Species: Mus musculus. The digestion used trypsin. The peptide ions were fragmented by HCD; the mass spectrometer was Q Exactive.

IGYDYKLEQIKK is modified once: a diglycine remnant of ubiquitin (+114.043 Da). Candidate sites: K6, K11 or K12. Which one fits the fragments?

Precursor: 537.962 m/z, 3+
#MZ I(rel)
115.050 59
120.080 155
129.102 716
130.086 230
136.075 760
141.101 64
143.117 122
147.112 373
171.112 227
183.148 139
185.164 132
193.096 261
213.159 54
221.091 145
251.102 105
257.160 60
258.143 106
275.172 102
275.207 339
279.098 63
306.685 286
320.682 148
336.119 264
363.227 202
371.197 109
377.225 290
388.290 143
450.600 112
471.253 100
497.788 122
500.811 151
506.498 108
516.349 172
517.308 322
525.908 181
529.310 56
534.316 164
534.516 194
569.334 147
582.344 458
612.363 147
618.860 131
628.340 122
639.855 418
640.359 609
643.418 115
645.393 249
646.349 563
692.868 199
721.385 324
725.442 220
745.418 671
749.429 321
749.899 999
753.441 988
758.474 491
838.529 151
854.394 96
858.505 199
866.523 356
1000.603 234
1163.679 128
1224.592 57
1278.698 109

K6 carries the modification: IGYDYK(+114.04)LEQIKK. Agreement with y2 at 275.207, y5 at 645.393 and y6 at 758.474 is found for K6 but not for K11. Take y1 at 147.112, y2 at 275.207 and y6 at 758.474: this evidence fits K6 and not K12.

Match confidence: 99%
Annotated peaks:
147.112  y1
275.207  y2
388.290  y3
516.349  y4
645.393  y5
758.474  y6
1000.603  y7
500.811  y7++
1163.679  y8
582.344  y8++
1278.698  y9
639.855  y9++
721.385  y10++
749.899  y11++
171.112  b2
854.394  b6
1224.592  b9
129.102  y1-H2O
130.086  y1-NH3
143.117  a2
336.119  int(GYD)
136.075  imm. Y
640.359  y9++ isotope